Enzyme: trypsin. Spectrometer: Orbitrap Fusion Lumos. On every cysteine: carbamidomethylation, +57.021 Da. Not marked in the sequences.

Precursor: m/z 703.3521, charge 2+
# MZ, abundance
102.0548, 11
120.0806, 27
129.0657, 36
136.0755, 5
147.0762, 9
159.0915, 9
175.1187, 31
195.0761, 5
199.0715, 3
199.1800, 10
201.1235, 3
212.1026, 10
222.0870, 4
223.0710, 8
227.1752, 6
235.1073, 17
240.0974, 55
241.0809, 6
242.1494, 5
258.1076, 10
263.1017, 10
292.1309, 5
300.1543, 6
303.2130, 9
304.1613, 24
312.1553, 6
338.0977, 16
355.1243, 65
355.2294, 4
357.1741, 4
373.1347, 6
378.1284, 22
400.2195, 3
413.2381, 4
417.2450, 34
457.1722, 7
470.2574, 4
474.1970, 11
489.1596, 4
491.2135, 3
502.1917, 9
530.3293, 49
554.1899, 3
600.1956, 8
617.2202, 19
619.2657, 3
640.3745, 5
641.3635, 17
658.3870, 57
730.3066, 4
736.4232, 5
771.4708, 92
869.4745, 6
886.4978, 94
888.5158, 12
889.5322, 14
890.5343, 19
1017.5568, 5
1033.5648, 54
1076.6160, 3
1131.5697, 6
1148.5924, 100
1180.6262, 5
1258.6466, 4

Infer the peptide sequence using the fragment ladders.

The 2+ precursor ion, m/z 703.3521, has neutral mass 1404.690 Da.

y ladder (C-terminus first), start = water + proton (19.018):
y1 175.1187: +156.1009 = R
y2 304.1613: +129.0426 = E
y3 417.2450: +113.0837 = L/I
y4 530.3293: +113.0843 = L/I
y5 658.3870: +128.0577 = Q
y6 771.4708: +113.0838 = L/I
y7 886.4978: +115.0270 = D
y8 1033.5648: +147.0670 = F
y9 1148.5924: +115.0276 = D
From the last y ion to the intact peptide (MH+): 257.10 = a gap that may be A + W, or E + Q (this step gives no order)

We read the b series from the N-terminus, starting from a proton (1.007):
b2 258.1076: +257.1003 = a gap that may be A + W, or C(+57.02) + P, or E + Q (this step gives no order)
b3 373.1347: +115.0271 = D

From these steps alone: <257.1003>DFDLQLLER. Any L could be I.

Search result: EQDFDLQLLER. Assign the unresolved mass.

EQ accounts for the 257.1003 gap (calc. 257.101).
The whole peptide comes to 1404.689 Da, against 1404.690 measured.

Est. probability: 99%
Fragment annotation:
m/z 175.1187: y1
m/z 304.1613: y2
m/z 417.2450: y3
m/z 530.3293: y4
m/z 658.3870: y5
m/z 771.4708: y6
m/z 886.4978: y7
m/z 1033.5648: y8
m/z 1148.5924: y9
m/z 258.1076: b2
m/z 373.1347: b3
m/z 400.2195: y3-NH3
m/z 640.3745: y5-H2O
m/z 641.3635: y5-NH3
m/z 869.4745: y7-NH3
m/z 1131.5697: y9-NH3
m/z 1258.6466: y10-H2O
m/z 240.0974: b2-H2O
m/z 241.0809: b2-NH3
m/z 355.1243: b3-H2O
m/z 502.1917: b4-H2O
m/z 617.2202: b5-H2O
m/z 730.3066: b6-H2O
m/z 102.0548: a1
m/z 199.1800: int. LL-CO
m/z 227.1752: int. LL
m/z 235.1073: int. DF-CO
m/z 242.1494: int. LQ
m/z 263.1017: int. DF
m/z 357.1741: int. DLQ
m/z 378.1284: int. DFD
m/z 470.2574: int. DLQL
m/z 491.2135: int. DFDL
m/z 120.0806: imm F